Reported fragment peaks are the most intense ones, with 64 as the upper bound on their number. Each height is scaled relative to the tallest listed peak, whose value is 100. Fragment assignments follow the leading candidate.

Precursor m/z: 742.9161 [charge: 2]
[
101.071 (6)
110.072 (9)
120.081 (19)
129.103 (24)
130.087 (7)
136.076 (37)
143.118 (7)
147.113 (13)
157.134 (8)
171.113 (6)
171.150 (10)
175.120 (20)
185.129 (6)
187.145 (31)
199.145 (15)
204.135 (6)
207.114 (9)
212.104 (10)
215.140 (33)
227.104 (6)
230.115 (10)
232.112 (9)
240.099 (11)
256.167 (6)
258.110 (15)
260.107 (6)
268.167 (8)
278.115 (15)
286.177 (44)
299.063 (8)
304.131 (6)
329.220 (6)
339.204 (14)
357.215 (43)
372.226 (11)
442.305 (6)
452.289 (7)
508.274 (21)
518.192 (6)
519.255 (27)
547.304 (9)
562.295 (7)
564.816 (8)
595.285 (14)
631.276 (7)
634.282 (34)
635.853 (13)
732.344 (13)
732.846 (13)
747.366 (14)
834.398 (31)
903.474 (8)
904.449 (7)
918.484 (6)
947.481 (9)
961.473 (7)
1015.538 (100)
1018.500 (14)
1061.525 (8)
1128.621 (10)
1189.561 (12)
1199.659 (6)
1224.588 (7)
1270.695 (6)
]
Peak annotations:
  175.120 y1 +R
  547.304 y5
  918.484 y8 +NKE
  1015.538 y9 +P
  508.274 y9²⁺
  1128.621 y10 +L
  564.816 y10²⁺
  1199.659 y11 +A
  1270.695 y12 +A
  635.853 y12²⁺
  215.140 b2 +TL
  286.177 b3 +A
  357.215 b4 +A
  268.167 b3-H2O
  339.204 b4-H2O
  452.289 b5-H2O
  187.145 a2
  329.220 a4
  157.134 LA-CO internal
  185.129 LA internal
  212.104 PN internal
  256.167 LAA internal
Shortlist:
1. TLAALPNKEGMLAR	99%
Formula: C64H113N19O19S | Calculated mass: 1483.8181 Da | Explained intensity: 45% | Cleavages seen: 7 of 13 | Residues the ladder does not order: T1-L2, N7-E9, G10-A13

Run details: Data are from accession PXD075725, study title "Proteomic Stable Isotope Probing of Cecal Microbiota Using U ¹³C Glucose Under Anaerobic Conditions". Experimental condition: organism: mouse cecal microbiota; treatment: 100% U-13C glucose labelling; medium: deoxygenated M9 medium with 0.3 g/L sodium thioglycolate; setting: anaerobic incubation. The protease used was trypsin. Spectra were acquired by HCD fragmentation; the instrument was Orbitrap Fusion Lumos.